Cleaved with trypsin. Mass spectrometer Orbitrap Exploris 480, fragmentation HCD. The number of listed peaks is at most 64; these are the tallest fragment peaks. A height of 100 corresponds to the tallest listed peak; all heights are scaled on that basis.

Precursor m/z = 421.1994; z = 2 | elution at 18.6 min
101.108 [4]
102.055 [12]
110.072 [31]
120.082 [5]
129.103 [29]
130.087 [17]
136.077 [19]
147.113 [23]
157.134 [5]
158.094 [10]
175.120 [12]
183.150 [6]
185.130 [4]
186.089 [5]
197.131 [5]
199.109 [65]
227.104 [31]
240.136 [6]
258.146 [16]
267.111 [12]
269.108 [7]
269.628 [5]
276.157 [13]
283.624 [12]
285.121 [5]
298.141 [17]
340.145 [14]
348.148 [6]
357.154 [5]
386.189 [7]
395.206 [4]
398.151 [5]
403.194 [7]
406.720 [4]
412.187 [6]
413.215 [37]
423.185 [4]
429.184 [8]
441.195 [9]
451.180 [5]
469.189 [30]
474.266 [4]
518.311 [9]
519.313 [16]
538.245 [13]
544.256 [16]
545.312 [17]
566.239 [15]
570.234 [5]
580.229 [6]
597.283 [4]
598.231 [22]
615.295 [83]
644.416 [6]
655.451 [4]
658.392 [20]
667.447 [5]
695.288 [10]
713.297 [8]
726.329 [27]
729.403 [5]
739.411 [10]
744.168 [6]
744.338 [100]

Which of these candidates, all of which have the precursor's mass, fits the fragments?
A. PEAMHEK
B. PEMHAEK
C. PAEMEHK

A, peptide PEAMHEK. Matches among the b and y ions: 13 for A, 9 for B and 8 for C.

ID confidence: 99%
What each peak is:
- immonium K, 101.108
- immonium E, 102.055
- immonium H, 110.072
- y1-H2O, 129.103
- y1-NH3, 130.087
- y1, 147.113
- a2, 199.109
- b2, 227.104
- y2-H2O, 258.146
- int. HE, 267.111
- int. MH, 269.108
- y2, 276.157
- b5(2+), 283.624
- b3, 298.141
- int. AMH, 340.145
- b6(2+), 348.148
- y3-H2O, 395.206
- int. MHE, 398.151
- y3, 413.215
- b4, 429.184
- int. EAMH, 469.189
- a5, 538.245
- y4, 544.256
- b5, 566.239
- y5-H2O, 597.283
- y5, 615.295
- b6, 695.288
- y6-H2O, 726.329
- y6, 744.338